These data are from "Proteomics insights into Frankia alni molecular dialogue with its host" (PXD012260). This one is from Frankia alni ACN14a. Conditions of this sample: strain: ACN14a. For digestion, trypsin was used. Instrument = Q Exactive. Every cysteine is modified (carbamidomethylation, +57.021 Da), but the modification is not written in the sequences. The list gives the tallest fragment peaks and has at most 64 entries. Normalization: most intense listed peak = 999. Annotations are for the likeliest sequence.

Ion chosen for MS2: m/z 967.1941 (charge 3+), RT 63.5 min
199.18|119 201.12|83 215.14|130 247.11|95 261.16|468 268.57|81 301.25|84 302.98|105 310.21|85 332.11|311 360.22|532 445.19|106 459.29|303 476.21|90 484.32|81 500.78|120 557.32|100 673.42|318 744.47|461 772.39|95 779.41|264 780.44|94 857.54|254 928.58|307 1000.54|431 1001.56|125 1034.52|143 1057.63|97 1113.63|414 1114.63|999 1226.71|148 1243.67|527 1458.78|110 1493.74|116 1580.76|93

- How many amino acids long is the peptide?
  27 residues in total.

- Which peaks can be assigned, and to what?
  261.16 -> y2 +NK; 360.22 -> y3 +V; 459.29 -> y4 +V; 673.42 -> y6 +TL; 744.47 -> y7 +A; 857.54 -> y8 +L; 928.58 -> y9 +A; 1057.63 -> y10 +E; 1114.63 -> y11 +G; 1243.67 -> y12 +E; 247.11 -> b2 +VM[+15.9949]; 476.21 -> b4 +QT; 1000.54 -> b9; 500.78 -> b9++; 1113.63 -> b10 +I; 557.32 -> b10++; 1226.71 -> b11 +I; 779.41 -> b14++ +SED; 201.12 -> IS internal; 215.14 -> TL internal; 310.21 -> PLV internal; 332.11 -> SED internal; 445.19 -> ISED internal

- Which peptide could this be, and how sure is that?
  VM[+15.9949]QTSKPLVIISEDVEGEALATLVVNK - confident

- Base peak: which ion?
  m/z 1114.63 is assigned as y11, that is, the last 11 residues (GEALATLVVNK), charge 1+.

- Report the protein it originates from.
  Chaperonin GroEL 4 (groEL4, Q0RB64), residues 238 to 264 (not unique: other genes encoding it, 2).